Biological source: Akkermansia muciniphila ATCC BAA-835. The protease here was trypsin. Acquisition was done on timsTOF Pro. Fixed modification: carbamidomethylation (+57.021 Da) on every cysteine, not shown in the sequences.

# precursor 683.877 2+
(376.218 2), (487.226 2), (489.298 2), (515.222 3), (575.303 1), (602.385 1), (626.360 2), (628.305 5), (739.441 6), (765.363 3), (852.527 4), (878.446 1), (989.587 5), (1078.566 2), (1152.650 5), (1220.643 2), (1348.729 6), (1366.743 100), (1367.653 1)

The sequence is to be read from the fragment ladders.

The precursor's neutral mass is 1365.739 Da, given m/z 683.877 and charge 2+.

The y series is read from the C-terminus and starts from water plus a proton (19.018):
y(n) 376.218: +357.200 = unidentified residues
y(n) 489.298: +113.080 = L/I
y(n) 602.385: +113.087 = L/I
y(n) 739.441: +137.056 = H
y(n) 852.527: +113.086 = L/I
y(n) 989.587: +137.060 = H
y(n) 1152.650: +163.063 = Y
What is left from the last y ion to MH+: 214.10 = perhaps D + V (order unknown)

b series, read from the N-terminus, beginning at a proton (1.007):
b(n) 515.222: +514.215 = unidentified residues
b(n) 628.305: +113.083 = L/I
b(n) 765.363: +137.058 = H
b(n) 878.446: +113.083 = L/I
b(n) 1078.566: +200.120 = perhaps L/I + S, or T + V (order unknown)
b(n) 1220.643: +142.077 = perhaps A + A
End of the b ladder to MH+ - H2O: 128.09 = K

The complement of y 376.218 lies 87.03 from b 1078.566: S

Putting the steps together: [gap 214.10]YHLHLLS[gap 142.077]K. This is not a full sequence. L is written for L/I.

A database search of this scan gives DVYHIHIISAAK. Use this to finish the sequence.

214.10: DV, 214.095 by calculation
142.077: AA, 142.074 by calculation
Calculated mass 1365.740 Da; observed 1365.739 Da.

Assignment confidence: 0.99
Assignments: 376.218 (y(4)), 487.226 (a(4)), 489.298 (y(5)), 515.222 (b(4)), 575.303 (b(10)(2+)), 602.385 (y(6)), 626.360 (y(11)(2+)), 628.305 (b(5)), 739.441 (y(7)), 765.363 (b(6)), 852.527 (y(8)), 878.446 (b(7)), 989.587 (y(9)), 1078.566 (b(9)), 1152.650 (y(10)), 1220.643 (b(11)), 1366.743 (parent)